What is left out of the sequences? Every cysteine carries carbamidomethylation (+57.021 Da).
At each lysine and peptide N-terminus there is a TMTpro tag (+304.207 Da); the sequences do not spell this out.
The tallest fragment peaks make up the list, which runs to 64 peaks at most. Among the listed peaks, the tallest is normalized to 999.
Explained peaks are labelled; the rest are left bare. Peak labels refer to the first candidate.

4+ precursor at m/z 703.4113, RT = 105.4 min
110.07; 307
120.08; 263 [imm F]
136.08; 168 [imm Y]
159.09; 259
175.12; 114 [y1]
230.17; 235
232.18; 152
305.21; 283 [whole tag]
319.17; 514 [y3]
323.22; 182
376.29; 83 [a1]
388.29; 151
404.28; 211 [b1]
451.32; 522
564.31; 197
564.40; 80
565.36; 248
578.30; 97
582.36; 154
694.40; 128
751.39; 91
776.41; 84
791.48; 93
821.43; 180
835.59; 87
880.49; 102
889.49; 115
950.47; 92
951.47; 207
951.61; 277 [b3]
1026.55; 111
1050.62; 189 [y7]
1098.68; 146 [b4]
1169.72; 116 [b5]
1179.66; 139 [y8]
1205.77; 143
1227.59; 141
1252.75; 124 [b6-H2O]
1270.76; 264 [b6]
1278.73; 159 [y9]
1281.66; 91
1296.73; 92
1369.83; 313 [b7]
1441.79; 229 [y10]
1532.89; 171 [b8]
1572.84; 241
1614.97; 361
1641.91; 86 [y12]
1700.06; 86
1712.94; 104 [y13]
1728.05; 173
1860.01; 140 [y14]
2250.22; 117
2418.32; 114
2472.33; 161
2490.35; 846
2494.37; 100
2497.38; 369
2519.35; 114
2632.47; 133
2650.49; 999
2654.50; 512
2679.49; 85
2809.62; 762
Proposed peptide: VKDFATVYVEAIKDSGR (confidence 99%)
Elemental formula: C109[13C]21H211N25[15N]6O36; Calculated mass: 2809.6160 Da; Intensity explained: 30%; Bond coverage: 11 of 16; Protein's organism: Bos taurus; Neutral mass: 2809.616 Da; Order not fixed by the main ion series: K2-D3, A11-D14, S15-G16

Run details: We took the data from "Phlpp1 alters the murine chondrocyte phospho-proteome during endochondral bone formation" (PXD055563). The sample under study is from Mus musculus. Proteins were digested with trypsin. Spectra were acquired on Orbitrap Fusion Lumos.